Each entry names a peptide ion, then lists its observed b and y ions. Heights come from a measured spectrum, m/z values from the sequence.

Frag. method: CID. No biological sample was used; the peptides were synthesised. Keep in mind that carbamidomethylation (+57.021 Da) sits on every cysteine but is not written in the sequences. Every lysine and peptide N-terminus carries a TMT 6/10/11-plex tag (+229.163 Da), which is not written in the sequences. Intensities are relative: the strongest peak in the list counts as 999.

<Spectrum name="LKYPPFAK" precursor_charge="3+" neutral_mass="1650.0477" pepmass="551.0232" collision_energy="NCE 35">
<mz_array>188.642 343.254 346.221 350.760 376.276 394.747 432.291 447.313 476.279 480.818 529.344 594.381 602.878 638.397 654.908 691.434 700.512 788.487 863.576 951.550</mz_array>
<intensity_array>10 50 120 360 130 539 999 180 20 220 70 130 100 100 150 370 70 559 230 40</intensity_array>
<annotation>"y1²⁺" "b1" "y4²⁺" "b2²⁺" "y1" "y5²⁺" "b3²⁺" "y2" "y6²⁺" "b4²⁺" "b5²⁺" "y3" "b6²⁺" "b7²⁺" "y7²⁺" "y4" "b2" "y5" "b3" "y6"</annotation>
</Spectrum>

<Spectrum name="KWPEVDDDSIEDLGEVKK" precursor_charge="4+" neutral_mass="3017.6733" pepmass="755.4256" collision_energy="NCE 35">
<mz_array>294.218 367.270 376.276 387.257 416.805 435.784 481.326 500.305 509.837 549.839 564.326 566.379 587.428 602.668 607.353 623.892 664.866 674.033 688.414 717.047 722.380 733.534 744.956 765.896 773.507 788.472 811.425 822.438 832.602 845.985 870.560 881.809 886.959 903.498 944.472 961.012 961.645 999.603 1001.014 1010.546 1018.666 1029.525 1075.068 1094.047 1098.671 1123.594 1131.750 1143.581 1213.698 1216.634 1246.777 1328.725 1375.820 1443.752</mz_array>
<intensity_array>73 24 146 110 134 24 37 231 110 110 12 999 171 12 487 195 451 49 231 122 707 207 49 231 110 451 85 146 85 231 12 61 97 341 828 110 134 37 61 158 110 73 24 110 24 183 37 24 12 49 24 12 12 12</intensity_array>
<annotation>"b1²⁺" "y2²⁺" "y1" "b2²⁺" "y3²⁺" "b3²⁺" "y4²⁺" "b4²⁺" "y5²⁺" "b5²⁺" "y11³⁺" "y6²⁺" "b1" "y12³⁺" "b6²⁺" "y7²⁺" "b7²⁺" "y14³⁺" "y8²⁺" "y15³⁺" "b8²⁺" "y2" "y9²⁺" "b9²⁺" "b2" "y10²⁺" "y17³⁺" "b10²⁺" "y3" "y11²⁺" "b3" "b17³⁺" "b11²⁺" "y12²⁺" "b12²⁺" "y13²⁺" "y4" "b4" "b13²⁺" "y14²⁺" "y5" "b14²⁺" "y15²⁺" "b15²⁺" "b5" "y16²⁺" "y6" "b16²⁺" "b6" "y17²⁺" "y7" "b7" "y8" "b8"</annotation>
</Spectrum>

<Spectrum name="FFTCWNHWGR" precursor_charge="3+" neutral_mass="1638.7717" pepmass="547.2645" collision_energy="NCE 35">
<mz_array>175.119 232.140 278.143 335.164 377.239 418.220 428.204 508.219 524.307 555.279 558.743 611.787 625.355 632.277 669.322 704.827 733.337 785.385 855.401 971.465 1015.432 1085.508 1222.567</mz_array>
<intensity_array>60 210 270 90 170 999 150 110 330 609 30 549 400 120 709 190 280 799 270 130 40 270 20</intensity_array>
<annotation>"y1" "y2" "y4²⁺" "y5²⁺" "b1" "y3" "y6²⁺" "y7²⁺" "b2" "y4" "y8²⁺" "b7²⁺" "b3" "y9²⁺" "y5" "b8²⁺" "b9²⁺" "b4" "y6" "b5" "y7" "b6" "b7"</annotation>
</Spectrum>

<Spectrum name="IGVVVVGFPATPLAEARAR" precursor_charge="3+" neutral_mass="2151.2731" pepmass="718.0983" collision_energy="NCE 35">
<mz_array>237.151 246.156 301.672 337.191 343.254 393.733 400.276 402.257 442.259 473.294 492.783 499.344 528.301 576.828 598.413 602.337 650.362 673.374 678.873 697.481 728.407 777.941 786.458 796.549 827.475 853.571 877.010 883.511 905.520 954.069 984.559 989.588 1000.639 1055.596 1152.648 1168.729 1269.777 1299.717 1356.738 1679.993</mz_array>
<intensity_array>100 40 10 20 120 10 130 10 230 120 110 310 20 480 599 60 230 150 300 679 190 330 60 320 460 779 60 599 999 90 70 220 629 60 240 30 50 10 30 30</intensity_array>
<annotation>"y4²⁺" "y2" "y5²⁺" "y6²⁺" "b1" "y7²⁺" "b2" "y3" "y8²⁺" "y4" "y9²⁺" "b3" "y10²⁺" "y11²⁺" "b4" "y5" "y12²⁺" "y6" "y13²⁺" "b5" "y14²⁺" "y15²⁺" "y7" "b6" "y16²⁺" "b7" "y17²⁺" "y8" "y18²⁺" "b17²⁺" "y9" "b18²⁺" "b8" "y10" "y11" "b10" "b11" "y12" "y13" "b15"</annotation>
</Spectrum>

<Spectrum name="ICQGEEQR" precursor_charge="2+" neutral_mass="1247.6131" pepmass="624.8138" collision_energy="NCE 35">
<mz_array>303.178 343.254 432.220 503.285 561.263 618.284 631.344 688.365 746.343 817.408 906.373 946.450 1074.509</mz_array>
<intensity_array>609 140 160 110 30 50 90 70 60 460 330 999 210</intensity_array>
<annotation>"y2" "b1" "y3" "b2" "y4" "y5" "b3" "b4" "y6" "b5" "y7" "b6" "b7"</annotation>
</Spectrum>

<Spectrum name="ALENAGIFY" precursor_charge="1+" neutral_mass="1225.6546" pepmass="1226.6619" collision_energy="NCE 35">
<mz_array>414.291 543.334 657.377 728.414 785.435 898.520 1045.588</mz_array>
<intensity_array>50 170 220 270 629 999 769</intensity_array>
<annotation>"b2" "b3" "b4" "b5" "b6" "b7" "b8"</annotation>
</Spectrum>

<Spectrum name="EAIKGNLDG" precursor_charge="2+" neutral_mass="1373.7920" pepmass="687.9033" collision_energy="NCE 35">
<mz_array>359.213 430.250 450.800 473.282 479.310 536.332 543.334 592.874 650.387 832.473 945.557 1016.594</mz_array>
<intensity_array>40 40 70 20 30 150 50 130 999 60 20 50</intensity_array>
<annotation>"b1" "b2" "b4²⁺" "y7²⁺" "b5²⁺" "b6²⁺" "b3" "b7²⁺" "b8²⁺" "y6" "y7" "y8"</annotation>
</Spectrum>

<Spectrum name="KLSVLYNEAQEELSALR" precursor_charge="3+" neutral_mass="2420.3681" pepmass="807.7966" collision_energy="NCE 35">
<mz_array>280.182 288.203 294.218 350.760 359.240 394.276 443.810 446.272 500.352 559.356 581.884 587.428 630.315 638.905 688.399 700.512 703.426 711.847 738.945 768.389 787.544 817.441 817.923 867.496 886.613 917.981 932.017 945.500 988.559 999.697 1016.537 1032.075 1067.593 1124.135 1145.580 1162.760 1259.623 1276.803 1405.846 1422.686 1476.883 1535.770</mz_array>
<intensity_array>30 20 30 50 30 340 330 100 629 190 420 60 40 629 250 40 999 20 609 20 100 220 80 270 120 50 340 290 170 200 430 70 20 80 130 100 240 20 50 150 30 50</intensity_array>
<annotation>"y5²⁺" "y2" "b1²⁺" "b2²⁺" "y3" "b3²⁺" "b4²⁺" "y4" "b5²⁺" "y5" "b6²⁺" "b1" "y11²⁺" "b7²⁺" "y6" "b2" "b8²⁺" "y12²⁺" "b9²⁺" "y13²⁺" "b3" "y7" "y14²⁺" "b11²⁺" "b4" "y16²⁺" "b12²⁺" "y8" "b13²⁺" "b5" "y9" "b14²⁺" "b15²⁺" "b16²⁺" "y10" "b6" "y11" "b7" "b8" "y12" "b9" "y13"</annotation>
</Spectrum>

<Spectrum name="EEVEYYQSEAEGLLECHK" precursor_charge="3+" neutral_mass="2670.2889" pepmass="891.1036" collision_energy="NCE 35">
<mz_array>359.213 376.276 458.250 488.255 513.335 514.792 543.302 587.324 607.824 643.342 673.365 707.864 716.366 751.380 802.408 815.409 879.430 896.940 915.492 978.472 1028.576 1042.493 1042.993 1085.598 1092.528 1148.517 1157.049 1170.552 1214.640 1257.584 1285.677 1386.626 1457.663 1586.706 1643.727 1756.812 1869.896 1998.938</mz_array>
<intensity_array>187 624 229 83 291 62 250 354 83 83 999 62 458 83 583 83 645 62 416 125 125 458 187 375 125 208 62 520 187 166 83 166 62 104 62 42 21 21</intensity_array>
<annotation>"b1" "y1" "y5²⁺" "b2" "y2" "y6²⁺" "y7²⁺" "b3" "y8²⁺" "y9²⁺" "y3" "y10²⁺" "b4" "y11²⁺" "y4" "y12²⁺" "b5" "y13²⁺" "y5" "y14²⁺" "y6" "b6" "y15²⁺" "y7" "y16²⁺" "b17²⁺" "y17²⁺" "b7" "y8" "b8" "y9" "b9" "b10" "b11" "b12" "b13" "b14" "b15"</annotation>
</Spectrum>

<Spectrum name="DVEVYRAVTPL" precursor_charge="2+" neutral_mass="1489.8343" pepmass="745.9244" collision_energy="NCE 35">
<mz_array>229.155 328.708 330.202 345.197 444.266 496.274 500.308 524.295 531.793 573.308 581.327 631.851 656.409 672.377 680.377 819.472 835.440 918.541 991.541 1047.583 1062.578 1146.652 1161.646 1262.694</mz_array>
<intensity_array>180 10 80 460 170 230 30 40 280 579 440 999 360 649 270 250 190 470 70 320 40 420 180 350</intensity_array>
<annotation>"y2" "y6²⁺" "y3" "b1" "b2" "b6²⁺" "y5" "y9²⁺" "b7²⁺" "b3" "b8²⁺" "b9²⁺" "y6" "b4" "b10²⁺" "y7" "b5" "y8" "b6" "y9" "b7" "y10" "b8" "b9"</annotation>
</Spectrum>

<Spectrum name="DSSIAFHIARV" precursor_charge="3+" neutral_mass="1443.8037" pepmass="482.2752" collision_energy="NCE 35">
<mz_array>298.187 345.224 371.722 407.240 432.229 458.309 463.782 494.258 519.261 550.814 586.319 595.367 632.345 703.382 742.436 813.473 850.451</mz_array>
<intensity_array>590 500 409 182 136 999 409 590 182 227 45 681 454 726 227 136 636</intensity_array>
<annotation>"y5²⁺" "y3" "y6²⁺" "y7²⁺" "b2" "y4" "y8²⁺" "b7²⁺" "b3" "y10²⁺" "b9²⁺" "y5" "b4" "b5" "y6" "y7" "b6"</annotation>
</Spectrum>

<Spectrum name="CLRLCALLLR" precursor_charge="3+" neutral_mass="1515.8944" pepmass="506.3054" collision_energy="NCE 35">
<mz_array>175.119 201.147 257.689 288.203 330.197 373.223 386.739 390.201 401.287 429.765 466.754 502.273 514.371 558.815 564.358 585.408 615.357 659.386 671.899 745.439 858.523 1229.706</mz_array>
<intensity_array>346 13 13 51 102 26 77 115 179 435 243 64 128 371 90 282 756 115 999 115 77 26</intensity_array>
<annotation>"y1" "y3²⁺" "y4²⁺" "y2" "b3²⁺" "y6²⁺" "b4²⁺" "b1" "y3" "y7²⁺" "b5²⁺" "b6²⁺" "y4" "b7²⁺" "y9²⁺" "y5" "b8²⁺" "b3" "b9²⁺" "y6" "y7" "b8"</annotation>
</Spectrum>